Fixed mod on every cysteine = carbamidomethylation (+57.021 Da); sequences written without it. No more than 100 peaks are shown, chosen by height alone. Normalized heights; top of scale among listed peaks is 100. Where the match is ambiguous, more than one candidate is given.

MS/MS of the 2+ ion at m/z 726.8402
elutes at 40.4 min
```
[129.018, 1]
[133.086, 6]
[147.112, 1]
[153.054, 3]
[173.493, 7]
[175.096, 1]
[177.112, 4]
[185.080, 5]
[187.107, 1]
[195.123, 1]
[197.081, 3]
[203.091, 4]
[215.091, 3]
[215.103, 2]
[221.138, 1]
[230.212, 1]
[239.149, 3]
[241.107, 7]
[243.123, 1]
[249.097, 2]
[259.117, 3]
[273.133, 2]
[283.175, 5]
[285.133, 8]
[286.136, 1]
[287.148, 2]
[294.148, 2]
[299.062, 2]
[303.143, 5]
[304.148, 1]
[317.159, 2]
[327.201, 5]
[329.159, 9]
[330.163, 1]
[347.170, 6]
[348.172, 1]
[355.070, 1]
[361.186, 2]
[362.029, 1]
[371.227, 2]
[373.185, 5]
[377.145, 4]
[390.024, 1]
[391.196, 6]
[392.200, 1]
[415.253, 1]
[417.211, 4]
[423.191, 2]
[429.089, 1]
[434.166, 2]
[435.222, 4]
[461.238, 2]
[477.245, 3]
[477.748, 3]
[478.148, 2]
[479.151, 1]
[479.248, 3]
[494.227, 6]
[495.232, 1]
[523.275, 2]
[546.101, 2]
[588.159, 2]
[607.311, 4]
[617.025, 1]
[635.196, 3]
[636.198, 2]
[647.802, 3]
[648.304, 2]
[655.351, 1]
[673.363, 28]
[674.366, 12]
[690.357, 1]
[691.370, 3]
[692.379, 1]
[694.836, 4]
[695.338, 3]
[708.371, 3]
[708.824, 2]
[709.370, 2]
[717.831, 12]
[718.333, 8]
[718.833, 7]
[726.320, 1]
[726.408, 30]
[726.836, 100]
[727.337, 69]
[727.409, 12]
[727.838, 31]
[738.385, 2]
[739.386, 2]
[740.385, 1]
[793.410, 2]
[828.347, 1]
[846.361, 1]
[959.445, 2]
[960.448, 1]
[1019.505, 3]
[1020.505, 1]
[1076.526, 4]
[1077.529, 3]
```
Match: TGW(diox)GPESVIAEM(ox)K
Confidence: 90%
Other contenders: none in contention
Molecular formula: C62H97N15O23S
Calculated mass: 1451.6602 Da
Precursor mass error: +3.9 ppm
Matched intensity: 51%
Neutral mass: 1451.666 Da
Order not fixed by the main ion series: T1-G2, P5-E6, S7-V8
Ions assigned: 147.112 y1; 294.148 y2; 377.145 b3; 423.191 y3; 434.166 b4; 494.227 y4; 495.232 y4 M+1; 607.311 y5; 647.802 y11++; 648.304 y11++ M+1; 694.836 precursor-CH4SO++; 695.338 precursor-CH4SO++ M+1; 717.831 precursor-H2O++; 718.333 precursor-H2O++ M+1; 718.833 precursor-H2O++ M+2; 726.836 precursor++; 727.337 precursor++ M+1; 727.838 precursor++ M+2; 793.410 y7; 828.347 b8-H2O; 846.361 b8; 959.445 b9; 960.448 b9 M+1; 1019.505 y9; 1020.505 y9 M+1; 1076.526 y10; 1077.529 y10 M+1

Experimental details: Protease used: trypsin. Which instrument and fragmentation? Orbitrap Fusion and HCD.